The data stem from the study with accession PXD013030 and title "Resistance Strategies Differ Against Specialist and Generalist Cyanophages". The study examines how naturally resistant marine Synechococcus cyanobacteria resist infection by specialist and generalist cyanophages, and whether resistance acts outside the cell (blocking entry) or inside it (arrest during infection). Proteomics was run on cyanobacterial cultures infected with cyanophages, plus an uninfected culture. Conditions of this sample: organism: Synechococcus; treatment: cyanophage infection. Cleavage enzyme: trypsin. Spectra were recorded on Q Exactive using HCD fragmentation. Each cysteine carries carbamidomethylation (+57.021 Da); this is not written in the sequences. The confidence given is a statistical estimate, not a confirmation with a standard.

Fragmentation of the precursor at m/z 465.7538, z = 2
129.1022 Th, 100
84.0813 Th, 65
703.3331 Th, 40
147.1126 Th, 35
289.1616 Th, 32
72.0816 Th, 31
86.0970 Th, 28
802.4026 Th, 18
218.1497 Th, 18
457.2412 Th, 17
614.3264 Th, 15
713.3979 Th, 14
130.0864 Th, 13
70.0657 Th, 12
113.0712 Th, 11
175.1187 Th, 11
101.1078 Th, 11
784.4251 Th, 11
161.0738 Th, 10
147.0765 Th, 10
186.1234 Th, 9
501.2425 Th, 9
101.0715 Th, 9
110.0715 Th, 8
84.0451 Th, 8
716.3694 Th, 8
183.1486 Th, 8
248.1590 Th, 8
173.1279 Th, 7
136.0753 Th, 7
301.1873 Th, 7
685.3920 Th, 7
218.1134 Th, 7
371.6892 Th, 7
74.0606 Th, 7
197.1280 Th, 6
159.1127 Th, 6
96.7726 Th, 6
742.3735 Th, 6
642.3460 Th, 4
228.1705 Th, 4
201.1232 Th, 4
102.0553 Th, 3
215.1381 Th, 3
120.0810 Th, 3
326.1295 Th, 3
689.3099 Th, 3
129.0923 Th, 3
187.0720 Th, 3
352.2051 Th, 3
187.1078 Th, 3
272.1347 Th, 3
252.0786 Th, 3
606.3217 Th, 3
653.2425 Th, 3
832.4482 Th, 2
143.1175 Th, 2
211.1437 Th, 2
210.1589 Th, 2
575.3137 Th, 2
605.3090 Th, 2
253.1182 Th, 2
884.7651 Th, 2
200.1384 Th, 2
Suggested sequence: KVGELDNR
Conf.: very likely
Calculated mass: 929.4930 Da | Explained intensity: 39% | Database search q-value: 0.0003 | Neutral mass: 929.493 Da
Fragment assignments:
* 175.1187 = y1
* 289.1616 = y2
* 703.3331 = y6
* 802.4026 = y7
* 228.1705 = b2
* 642.3460 = b6
* 272.1347 = y2-17
* 210.1589 = b2-18
* 211.1437 = b2-17
* 101.1078 = a1
* 457.2412 = precursor-17^2
* 72.0816 = Imm-V
* 84.0451 = Imm-E-18
* 84.0813 = Imm-K-17
* 86.0970 = Imm-L/I
* 102.0553 = Imm-E